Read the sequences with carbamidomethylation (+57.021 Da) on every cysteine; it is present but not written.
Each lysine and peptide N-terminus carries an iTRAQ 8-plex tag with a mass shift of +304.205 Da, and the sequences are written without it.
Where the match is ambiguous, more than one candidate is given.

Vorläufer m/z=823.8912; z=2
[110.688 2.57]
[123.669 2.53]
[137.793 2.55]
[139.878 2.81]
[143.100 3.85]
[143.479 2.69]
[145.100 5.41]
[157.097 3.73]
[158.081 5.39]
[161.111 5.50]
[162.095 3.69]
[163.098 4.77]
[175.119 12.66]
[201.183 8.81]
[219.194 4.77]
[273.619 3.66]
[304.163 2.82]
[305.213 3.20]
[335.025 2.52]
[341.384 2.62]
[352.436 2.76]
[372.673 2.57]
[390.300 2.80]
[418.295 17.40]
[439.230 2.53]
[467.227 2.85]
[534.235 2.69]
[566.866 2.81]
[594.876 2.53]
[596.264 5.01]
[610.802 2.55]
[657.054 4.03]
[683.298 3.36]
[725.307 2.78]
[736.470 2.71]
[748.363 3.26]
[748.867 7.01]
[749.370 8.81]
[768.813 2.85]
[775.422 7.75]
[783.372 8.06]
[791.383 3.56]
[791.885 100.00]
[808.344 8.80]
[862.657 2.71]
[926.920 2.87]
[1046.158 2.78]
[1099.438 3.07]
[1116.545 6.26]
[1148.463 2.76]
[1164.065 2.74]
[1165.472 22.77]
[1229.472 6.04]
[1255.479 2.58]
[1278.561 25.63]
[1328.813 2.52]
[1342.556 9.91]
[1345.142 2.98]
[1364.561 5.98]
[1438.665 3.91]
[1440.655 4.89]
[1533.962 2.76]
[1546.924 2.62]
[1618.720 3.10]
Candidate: none found

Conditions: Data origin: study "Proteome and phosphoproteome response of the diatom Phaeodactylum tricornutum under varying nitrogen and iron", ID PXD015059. The sample was prepared from Phaeodactylum tricornutum. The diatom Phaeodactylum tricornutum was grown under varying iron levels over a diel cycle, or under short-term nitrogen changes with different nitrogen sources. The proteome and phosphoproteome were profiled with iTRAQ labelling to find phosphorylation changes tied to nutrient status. Recorded for this sample: material: cells; fraction: fraction 4. The instrument was LTQ Orbitrap Velos.